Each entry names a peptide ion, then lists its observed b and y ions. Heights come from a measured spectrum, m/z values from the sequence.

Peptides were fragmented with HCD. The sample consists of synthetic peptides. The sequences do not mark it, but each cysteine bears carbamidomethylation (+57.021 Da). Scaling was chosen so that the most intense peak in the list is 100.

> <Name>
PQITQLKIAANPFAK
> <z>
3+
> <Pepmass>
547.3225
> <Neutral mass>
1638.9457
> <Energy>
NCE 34
Mass|Rel. Int.|label
226.12|100|b2
718.39|89|y7
831.47|79|y8
462.27|68|y4
647.35|45|y6
707.92|42|y13^2+
339.20|40|b3
147.11|37|y1
681.39|36|b6
568.31|36|b5
218.15|31|y2
651.38|28|y12^2+
771.95|28|y14^2+
959.57|23|y9
589.85|22|b11^2+
576.31|18|y5
461.79|14|b8^2+
440.25|13|b4
480.29|8|y9^2+
809.49|8|b7
365.22|7|y3
1072.65|7|y10
638.37|6|b12^2+
600.86|5|y11^2+
536.83|4|y10^2+
497.31|4|b9^2+
1301.76|3|y12
416.24|3|y8^2+
183.11|3|y3^2+
532.83|3|b10^2+
1200.71|2|y11
$$$$

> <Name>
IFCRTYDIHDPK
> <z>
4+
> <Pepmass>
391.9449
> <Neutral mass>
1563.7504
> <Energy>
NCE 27
Mass|Rel. Int.|label
244.17|100|y2
956.43|22|b7
147.11|16|y1
496.25|3|y4
261.16|3|b2
652.81|2|y10^2+
441.20|2|b10^3+
305.17|2|y5^2+
478.72|1|b7^2+
609.34|1|y5
484.56|1|y11^3+
724.36|1|y6
359.19|1|y3
$$$$

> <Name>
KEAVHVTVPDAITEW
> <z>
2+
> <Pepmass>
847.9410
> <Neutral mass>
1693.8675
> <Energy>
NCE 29
Mass|Rel. Int.|label
864.49|100|b8
574.31|70|b11^2+
205.10|52|y1
664.38|38|b6
1147.61|34|b11
565.31|33|b5
831.39|29|y7
1260.69|29|b12
630.85|26|b12^2+
681.37|24|b13^2+
765.43|23|b7
435.19|18|y3
538.79|16|b10^2+
745.90|15|b14^2+
334.14|13|y2
1076.57|11|b10
428.25|9|b4
1361.74|6|b13
548.27|4|y4
432.75|4|b8^2+
930.46|3|y8
258.14|3|b2
961.55|2|b9
1490.78|2|b14
1267.63|2|y11
329.18|2|b3
619.31|1|y5
1031.50|1|y9
1130.57|1|y10
$$$$

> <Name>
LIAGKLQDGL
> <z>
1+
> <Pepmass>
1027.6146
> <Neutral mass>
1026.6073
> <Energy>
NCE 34
Mass|Rel. Int.|label
596.41|100|b6
227.18|70|b2
483.33|51|b5
801.45|29|y8
298.21|25|b3
730.41|24|y7
355.23|23|b4
724.47|21|b7
839.50|19|b8
673.39|15|y6
432.21|11|y4
914.53|6|y9
545.29|5|y5
189.12|5|y2
304.15|2|y3
896.52|2|b9
$$$$

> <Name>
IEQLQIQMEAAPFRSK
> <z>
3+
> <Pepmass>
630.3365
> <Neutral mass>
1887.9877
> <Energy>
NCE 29
Mass|Rel. Int.|label
634.37|100|y5
823.94|84|y14^2+
759.91|62|y13^2+
888.46|55|y15^2+
243.13|54|b2
776.44|45|y7
1036.52|39|y9
371.19|39|b3
705.40|38|y6
703.37|38|y12^2+
905.48|35|y8
639.34|35|y11^2+
1164.58|29|y10
612.34|21|b5
582.80|21|y10^2+
317.69|20|y5^2+
1277.67|16|y11
725.42|12|b6
1405.73|9|y12
484.28|9|b4
853.48|9|b7
518.77|7|y9^2+
537.31|5|y4
984.52|4|b8
453.25|4|y8^2+
390.25|3|y3
147.11|3|y1
234.14|3|y2
388.72|2|y7^2+
1113.56|2|b9
1518.81|1|y13
$$$$

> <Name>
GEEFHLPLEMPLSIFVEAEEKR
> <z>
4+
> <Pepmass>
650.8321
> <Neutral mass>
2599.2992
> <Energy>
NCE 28
Mass|Rel. Int.|label
709.39|100|y12^2+
473.26|44|y12^3+
1052.50|24|b9
774.91|17|y13^2+
604.32|15|y10^2+
713.33|11|b6
526.76|11|b9^2+
1183.55|9|b10
660.86|9|y11^2+
839.43|8|y14^2+
187.07|7|b2
923.46|6|b8
944.50|6|y16^2+
860.45|6|y7
1007.52|5|y8
761.38|5|y6
592.28|5|b10^2+
516.94|5|y13^3+
805.42|4|y20^3+
504.26|4|y8^2+
462.23|4|b8^2+
632.34|3|y5
303.21|3|y2
1207.62|3|y20^2+
1207.63|3|y10
561.30|3|y4
630.00|3|y16^3+
560.80|2|y9^2+
600.24|2|b5
405.69|2|b7^2+
1120.60|2|y9
762.40|2|y19^3+
895.97|2|y15^2+
848.43|2|y21^3+
316.11|2|b3
810.38|1|b7
175.12|1|y1
432.26|1|y3
$$$$

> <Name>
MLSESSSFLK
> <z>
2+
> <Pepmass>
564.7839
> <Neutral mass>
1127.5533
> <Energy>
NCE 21
Mass|Rel. Int.|label
884.44|100|y8
245.13|49|b2
997.52|10|y9
668.36|10|y6
797.40|8|y7
581.33|5|y5
332.16|4|b3
499.26|3|y9^2+
147.11|3|y1
442.72|3|y8^2+
461.21|2|b4
260.20|1|y2
548.24|1|b5
$$$$

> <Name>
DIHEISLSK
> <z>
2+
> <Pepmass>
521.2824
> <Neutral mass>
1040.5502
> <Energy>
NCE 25
Mass|Rel. Int.|label
407.23|100|y7^2+
676.39|22|y6
463.77|22|y8^2+
813.45|19|y7
366.18|12|b3
547.34|9|y5
234.14|9|y2
495.22|9|b4
147.11|6|y1
608.30|5|b5
434.26|5|y4
695.34|4|b6
895.45|3|b8
348.17|3|b6^2+
229.12|3|b2
808.42|2|b7
347.23|1|y3
$$$$